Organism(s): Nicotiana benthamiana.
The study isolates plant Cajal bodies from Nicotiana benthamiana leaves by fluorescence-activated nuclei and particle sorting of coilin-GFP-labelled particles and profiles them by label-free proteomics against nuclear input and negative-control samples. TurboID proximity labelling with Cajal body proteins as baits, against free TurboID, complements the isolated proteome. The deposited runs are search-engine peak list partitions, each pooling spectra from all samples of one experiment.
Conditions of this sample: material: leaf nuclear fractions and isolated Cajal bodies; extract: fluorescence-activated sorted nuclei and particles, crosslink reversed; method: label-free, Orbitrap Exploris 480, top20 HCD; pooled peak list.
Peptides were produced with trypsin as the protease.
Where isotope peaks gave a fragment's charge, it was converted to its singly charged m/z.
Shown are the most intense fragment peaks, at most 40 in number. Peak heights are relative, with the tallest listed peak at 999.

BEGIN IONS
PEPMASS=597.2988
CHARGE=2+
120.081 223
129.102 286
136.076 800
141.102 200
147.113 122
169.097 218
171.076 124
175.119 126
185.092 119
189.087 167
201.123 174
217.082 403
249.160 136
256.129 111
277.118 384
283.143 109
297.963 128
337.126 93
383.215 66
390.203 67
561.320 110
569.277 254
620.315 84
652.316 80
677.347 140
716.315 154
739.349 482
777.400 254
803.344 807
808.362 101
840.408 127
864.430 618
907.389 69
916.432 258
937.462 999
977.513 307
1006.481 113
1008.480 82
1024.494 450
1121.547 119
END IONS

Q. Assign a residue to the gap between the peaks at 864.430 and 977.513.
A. The separation is 113.083, consistent with leucine or isoleucine (L/I) at residue mass 113.084.

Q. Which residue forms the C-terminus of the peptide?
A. Lysine (K)

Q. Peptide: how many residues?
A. 11 amino acid residues.

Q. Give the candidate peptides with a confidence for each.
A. TDLSTDATLEK
Chance of being right: 99%

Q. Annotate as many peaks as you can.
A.
mz,ion
864.430,y8
217.082,b2
977.513,y9
129.102,y1-H2O
777.400,y7
189.087,a2
147.113,y1
561.320,y5

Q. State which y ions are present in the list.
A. y1, y5, y7, y8 and y9.

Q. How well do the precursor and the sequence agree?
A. Calculated m/z 597.2984 implies an error of +0.6 ppm.

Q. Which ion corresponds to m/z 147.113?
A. m/z 147.113 is identified as y1, representing the last residue (K), charge 1+.

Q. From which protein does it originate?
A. Uncharacterized protein LOC104241984 (LOC104241984, A0A1U7Y7N2, Nicotiana sylvestris), residues 56 to 66.